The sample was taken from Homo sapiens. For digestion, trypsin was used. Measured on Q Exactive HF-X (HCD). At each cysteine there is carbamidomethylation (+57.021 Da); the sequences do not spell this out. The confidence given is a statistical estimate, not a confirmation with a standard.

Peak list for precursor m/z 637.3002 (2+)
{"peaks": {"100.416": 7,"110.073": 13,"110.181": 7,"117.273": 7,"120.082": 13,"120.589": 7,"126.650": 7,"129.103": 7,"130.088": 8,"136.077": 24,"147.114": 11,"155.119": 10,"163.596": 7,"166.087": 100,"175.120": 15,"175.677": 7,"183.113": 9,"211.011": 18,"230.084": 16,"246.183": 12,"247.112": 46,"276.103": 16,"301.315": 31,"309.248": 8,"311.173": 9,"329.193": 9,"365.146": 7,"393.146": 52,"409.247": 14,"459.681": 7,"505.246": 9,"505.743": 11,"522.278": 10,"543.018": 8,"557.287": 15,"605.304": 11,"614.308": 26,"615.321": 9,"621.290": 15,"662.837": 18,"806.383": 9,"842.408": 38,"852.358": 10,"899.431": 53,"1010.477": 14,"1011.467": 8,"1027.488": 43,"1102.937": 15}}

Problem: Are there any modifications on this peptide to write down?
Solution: Yes. Present: oxidation on M2.

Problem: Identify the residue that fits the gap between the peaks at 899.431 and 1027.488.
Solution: Gap: 128.057 | Match: glutamine (Q) | Residue mass: 128.059

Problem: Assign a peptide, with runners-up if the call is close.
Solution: VM(ox)QGPMGPMGPR
How sure: near certain

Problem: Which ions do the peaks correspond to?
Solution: [(175.120, "y(1)"), (329.193, "y(3)"), (557.287, "y(5)"), (614.308, "y(6)"), (842.408, "y(8)"), (899.431, "y(9)"), (1027.488, "y(10)"), (247.112, "b(2)"), (183.113, "b(2)-CH4SO"), (311.173, "b(3)-CH4SO")]

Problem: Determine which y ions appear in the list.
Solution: y1, y3, y5, y6, y8, y9 and y10.

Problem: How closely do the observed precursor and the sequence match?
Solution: m/z (calc) = 637.2961; error = +6.4 ppm.